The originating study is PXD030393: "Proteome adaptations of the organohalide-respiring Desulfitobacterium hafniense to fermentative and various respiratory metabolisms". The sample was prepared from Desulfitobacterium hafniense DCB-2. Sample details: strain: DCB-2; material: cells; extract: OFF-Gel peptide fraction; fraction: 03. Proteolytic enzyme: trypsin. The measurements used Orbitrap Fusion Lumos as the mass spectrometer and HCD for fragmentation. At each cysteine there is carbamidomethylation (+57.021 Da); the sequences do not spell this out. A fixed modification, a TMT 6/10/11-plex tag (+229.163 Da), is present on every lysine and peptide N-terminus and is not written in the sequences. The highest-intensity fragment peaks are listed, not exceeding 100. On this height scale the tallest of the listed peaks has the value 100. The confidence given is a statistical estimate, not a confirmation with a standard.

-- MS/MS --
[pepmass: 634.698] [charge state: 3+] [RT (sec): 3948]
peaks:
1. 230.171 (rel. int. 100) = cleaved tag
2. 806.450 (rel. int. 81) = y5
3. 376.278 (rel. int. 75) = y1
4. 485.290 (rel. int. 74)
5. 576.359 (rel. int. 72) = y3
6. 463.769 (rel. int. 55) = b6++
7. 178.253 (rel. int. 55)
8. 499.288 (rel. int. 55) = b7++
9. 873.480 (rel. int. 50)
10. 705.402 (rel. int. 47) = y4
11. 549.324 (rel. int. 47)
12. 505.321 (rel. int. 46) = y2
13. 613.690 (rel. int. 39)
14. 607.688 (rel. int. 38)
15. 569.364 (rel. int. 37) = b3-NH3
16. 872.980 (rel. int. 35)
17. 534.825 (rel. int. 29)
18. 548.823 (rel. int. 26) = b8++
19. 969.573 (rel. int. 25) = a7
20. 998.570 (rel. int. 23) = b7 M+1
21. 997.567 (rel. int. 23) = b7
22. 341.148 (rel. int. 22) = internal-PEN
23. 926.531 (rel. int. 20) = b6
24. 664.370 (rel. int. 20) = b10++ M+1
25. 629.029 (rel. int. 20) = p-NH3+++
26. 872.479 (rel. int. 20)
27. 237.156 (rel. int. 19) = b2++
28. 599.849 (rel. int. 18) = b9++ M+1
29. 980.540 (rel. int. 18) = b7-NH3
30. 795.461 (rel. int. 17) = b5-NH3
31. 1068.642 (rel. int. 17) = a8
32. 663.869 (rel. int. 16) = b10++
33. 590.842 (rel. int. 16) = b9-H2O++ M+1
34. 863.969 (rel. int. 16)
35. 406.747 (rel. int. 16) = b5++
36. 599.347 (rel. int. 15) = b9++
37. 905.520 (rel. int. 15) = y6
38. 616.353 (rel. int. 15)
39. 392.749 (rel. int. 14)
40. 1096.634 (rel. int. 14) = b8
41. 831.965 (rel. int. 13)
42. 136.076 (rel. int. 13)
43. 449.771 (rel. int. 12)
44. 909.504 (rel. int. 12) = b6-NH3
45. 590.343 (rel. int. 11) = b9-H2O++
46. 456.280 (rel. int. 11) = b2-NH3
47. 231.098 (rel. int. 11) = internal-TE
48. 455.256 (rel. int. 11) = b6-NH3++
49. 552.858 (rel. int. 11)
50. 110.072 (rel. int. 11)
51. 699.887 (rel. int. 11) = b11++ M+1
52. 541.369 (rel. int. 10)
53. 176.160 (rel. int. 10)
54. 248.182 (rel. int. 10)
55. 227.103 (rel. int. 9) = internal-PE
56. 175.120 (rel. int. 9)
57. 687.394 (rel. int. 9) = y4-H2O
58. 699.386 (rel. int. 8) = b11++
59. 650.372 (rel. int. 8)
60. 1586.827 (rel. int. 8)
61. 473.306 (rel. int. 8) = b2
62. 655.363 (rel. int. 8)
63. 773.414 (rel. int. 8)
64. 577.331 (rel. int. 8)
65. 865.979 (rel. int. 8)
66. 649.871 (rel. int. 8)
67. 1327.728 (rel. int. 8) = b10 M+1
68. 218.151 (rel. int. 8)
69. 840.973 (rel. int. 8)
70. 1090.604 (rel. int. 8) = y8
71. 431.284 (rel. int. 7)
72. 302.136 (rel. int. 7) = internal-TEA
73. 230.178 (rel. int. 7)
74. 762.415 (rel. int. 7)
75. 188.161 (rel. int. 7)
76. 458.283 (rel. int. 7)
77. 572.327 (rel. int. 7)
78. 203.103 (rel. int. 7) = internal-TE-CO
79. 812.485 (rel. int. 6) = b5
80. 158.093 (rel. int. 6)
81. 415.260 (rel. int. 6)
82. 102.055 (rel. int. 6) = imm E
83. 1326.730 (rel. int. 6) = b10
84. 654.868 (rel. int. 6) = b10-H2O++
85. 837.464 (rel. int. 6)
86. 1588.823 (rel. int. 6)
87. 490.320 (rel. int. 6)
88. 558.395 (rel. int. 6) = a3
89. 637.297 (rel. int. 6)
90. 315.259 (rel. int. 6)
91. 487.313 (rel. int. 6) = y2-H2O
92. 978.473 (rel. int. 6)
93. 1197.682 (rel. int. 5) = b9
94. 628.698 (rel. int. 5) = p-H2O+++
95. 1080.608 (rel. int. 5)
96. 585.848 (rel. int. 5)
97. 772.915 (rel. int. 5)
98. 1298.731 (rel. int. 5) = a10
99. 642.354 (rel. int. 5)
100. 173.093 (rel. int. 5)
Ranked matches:
1. SRIPENAVTEAEK: secure
Modified residues: only the fixed ones
Molecular formula: C76[13C]8H142N20[15N]2O27
Calculated mass: 1901.0624 Da
Bonds covered: 9 of 12
Measured neutral mass: 1901.072 Da